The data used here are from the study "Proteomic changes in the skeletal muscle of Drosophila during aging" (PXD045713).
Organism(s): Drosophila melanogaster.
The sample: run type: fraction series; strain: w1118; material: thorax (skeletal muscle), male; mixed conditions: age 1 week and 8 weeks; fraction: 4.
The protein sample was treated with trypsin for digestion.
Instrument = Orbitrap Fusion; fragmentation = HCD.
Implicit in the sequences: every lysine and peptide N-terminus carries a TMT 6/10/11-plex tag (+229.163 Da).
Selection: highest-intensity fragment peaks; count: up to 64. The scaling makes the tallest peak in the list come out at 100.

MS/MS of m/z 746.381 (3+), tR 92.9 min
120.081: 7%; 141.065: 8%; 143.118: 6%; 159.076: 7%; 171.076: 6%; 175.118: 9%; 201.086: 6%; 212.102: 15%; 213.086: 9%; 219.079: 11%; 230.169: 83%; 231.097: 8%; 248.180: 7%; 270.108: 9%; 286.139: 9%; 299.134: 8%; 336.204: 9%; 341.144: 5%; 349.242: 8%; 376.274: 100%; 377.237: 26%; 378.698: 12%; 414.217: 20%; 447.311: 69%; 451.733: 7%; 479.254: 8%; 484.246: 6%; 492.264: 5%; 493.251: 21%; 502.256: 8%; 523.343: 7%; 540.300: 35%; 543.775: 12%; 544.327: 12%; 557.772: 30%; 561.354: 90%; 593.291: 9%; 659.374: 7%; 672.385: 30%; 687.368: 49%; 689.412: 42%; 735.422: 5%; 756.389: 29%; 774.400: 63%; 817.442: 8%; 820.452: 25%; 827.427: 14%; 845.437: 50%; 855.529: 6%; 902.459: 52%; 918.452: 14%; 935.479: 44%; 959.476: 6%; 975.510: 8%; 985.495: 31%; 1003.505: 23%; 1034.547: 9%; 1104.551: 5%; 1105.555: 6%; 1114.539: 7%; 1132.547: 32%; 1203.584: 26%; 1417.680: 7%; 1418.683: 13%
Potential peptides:
* FYFSAGTEAVDMQNAK 99%
Calculated monoisotopic mass: 2236.1240 Da; Explained intensity: 81%; Bonds covered: 15 of 15; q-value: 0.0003; Source protein: Serpin, putative (nec, Q9U5W7); Residues: 210-225; Neutral mass: 2236.121 Da; Order taken from the database: none
Labelled peaks:
376.274  y1
447.311  y2
561.354  y3
689.412  y4
820.452  y5
935.479  y6
1034.547  y7
377.237  b1
540.300  b2
687.368  b3
774.400  b4
845.437  b5
902.459  b6
1003.505  b7
1132.547  b8
1203.584  b9
1417.680  b11
544.327  y3-NH3
672.385  y4-NH3
918.452  y6-NH3
756.389  b4-H2O
827.427  b5-H2O
985.495  b7-H2O
1114.539  b8-H2O
349.242  a1
659.374  a3
817.442  a5
975.510  a7
1104.551  a8
141.065  int SA-H2O
159.076  int SA
201.086  int EA
213.086  int TE-H2O
231.097  int TE
286.139  int AVD
120.081  F immonium
230.169  whole tag
1105.555  a8 13C
1418.683  b11 13C